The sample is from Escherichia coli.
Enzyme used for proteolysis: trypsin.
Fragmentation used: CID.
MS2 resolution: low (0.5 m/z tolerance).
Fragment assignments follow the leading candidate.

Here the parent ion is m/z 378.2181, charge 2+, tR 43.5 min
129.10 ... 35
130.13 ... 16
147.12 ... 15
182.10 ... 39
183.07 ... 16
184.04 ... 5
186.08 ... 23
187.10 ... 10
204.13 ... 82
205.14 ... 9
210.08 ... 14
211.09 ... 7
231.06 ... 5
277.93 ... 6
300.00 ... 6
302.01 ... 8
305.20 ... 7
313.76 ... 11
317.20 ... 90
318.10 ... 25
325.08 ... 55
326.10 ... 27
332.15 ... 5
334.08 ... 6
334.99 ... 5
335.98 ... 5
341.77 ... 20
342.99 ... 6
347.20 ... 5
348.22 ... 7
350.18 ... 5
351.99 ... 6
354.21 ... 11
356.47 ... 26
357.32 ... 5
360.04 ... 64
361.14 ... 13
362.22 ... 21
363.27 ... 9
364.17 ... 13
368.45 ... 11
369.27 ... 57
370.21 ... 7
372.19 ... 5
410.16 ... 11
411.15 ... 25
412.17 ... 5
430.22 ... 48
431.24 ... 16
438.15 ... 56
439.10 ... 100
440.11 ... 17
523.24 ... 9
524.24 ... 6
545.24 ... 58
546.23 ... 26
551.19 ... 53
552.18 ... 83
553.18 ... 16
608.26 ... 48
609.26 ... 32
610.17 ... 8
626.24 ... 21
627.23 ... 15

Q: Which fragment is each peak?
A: 147.12 y1; 204.13 y2; 317.20 y3; 430.22 y4; 545.24 y5; 211.09 b2; 326.10 b3; 439.10 b4; 552.18 b5; 129.10 y1-18; 186.08 y2-18; 411.15 a4; 369.27 parent-18^2; 431.24 y4 iso1; 440.11 b4 iso1; 546.23 y5 iso1; 553.18 b5 iso1

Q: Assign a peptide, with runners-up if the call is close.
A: [Gln->pyro-Glu]-QVDILGK
P(correct): 99%

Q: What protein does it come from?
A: Ribose-5-phosphate isomerase A (rpiA, P0A7Z2), residues 122 to 128.

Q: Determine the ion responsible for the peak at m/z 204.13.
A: m/z 204.13 is labelled y2, which refers to the last 2 residues (GK), charge 1+.

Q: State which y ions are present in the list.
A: y1, y2, y3, y4 and y5.

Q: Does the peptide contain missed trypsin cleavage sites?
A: None present.